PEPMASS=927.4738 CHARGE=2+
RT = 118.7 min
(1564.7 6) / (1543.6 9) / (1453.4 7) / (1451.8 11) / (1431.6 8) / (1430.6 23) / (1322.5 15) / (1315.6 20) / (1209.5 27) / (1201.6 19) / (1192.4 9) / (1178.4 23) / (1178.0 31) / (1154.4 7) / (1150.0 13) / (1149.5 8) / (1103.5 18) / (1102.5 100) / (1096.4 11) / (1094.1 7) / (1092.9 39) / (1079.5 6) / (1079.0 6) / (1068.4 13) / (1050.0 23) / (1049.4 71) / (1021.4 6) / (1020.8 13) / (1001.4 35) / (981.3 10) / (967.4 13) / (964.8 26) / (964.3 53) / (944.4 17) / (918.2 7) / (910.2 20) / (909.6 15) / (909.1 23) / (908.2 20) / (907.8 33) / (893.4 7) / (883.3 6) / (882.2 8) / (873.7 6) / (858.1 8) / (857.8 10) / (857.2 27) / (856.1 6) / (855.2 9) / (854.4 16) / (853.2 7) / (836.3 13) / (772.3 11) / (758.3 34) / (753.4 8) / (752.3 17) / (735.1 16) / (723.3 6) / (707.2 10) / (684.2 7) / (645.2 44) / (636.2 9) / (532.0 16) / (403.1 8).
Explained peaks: 403.1 is y(3) +LDR, 532.0 is y(4) +E, 645.2 is y(5) +L, 758.3 is y(6) +I, 944.4 is y(7) +W, 1001.4 is y(8) +G, 1102.5 is y(9) +T, 1201.6 is y(10) +V, 1315.6 is y(11) +N, 1430.6 is y(12) +D, 1543.6 is y(13) +L, 772.3 is y(13)++, 752.3 is b(6), 853.2 is b(7) +T, 1096.4 is b(9) +GW, 1209.5 is b(10) +I, 1322.5 is b(11) +L, 1451.8 is b(12) +E, 1564.7 is b(13) +L, 636.2 is b(5)-NH3, 735.1 is b(6)-NH3, 836.3 is b(7)-NH3, 893.4 is b(8)-NH3, 1079.5 is b(9)-NH3, 1192.4 is b(10)-NH3, 1068.4 is a(9), 918.2 is parent-H2O++, 753.4 is b(6) iso1, 1103.5 is y(9) iso1, 1431.6 is y(12) iso1
Peptide call: YFLDNVTGWILELDR [near certain, 99%]
Elemental formula: C87H128N20O25; Monoisotopic mass: 1852.9359 Da; Mass error: -1.6 ppm; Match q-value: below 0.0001; Neutral mass: 1852.933 Da

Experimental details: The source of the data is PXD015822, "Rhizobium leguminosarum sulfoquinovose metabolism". Source organism: Rhizobium cf. leguminosarum. The sample: material: whole cell lysate; treatment: sulfoquinovose. The proteins had been digested by trypsin. Note that the data were acquired on LTQ Orbitrap Elite with CID fragmentation. MS2 resolution: low (0.5 m/z tolerance).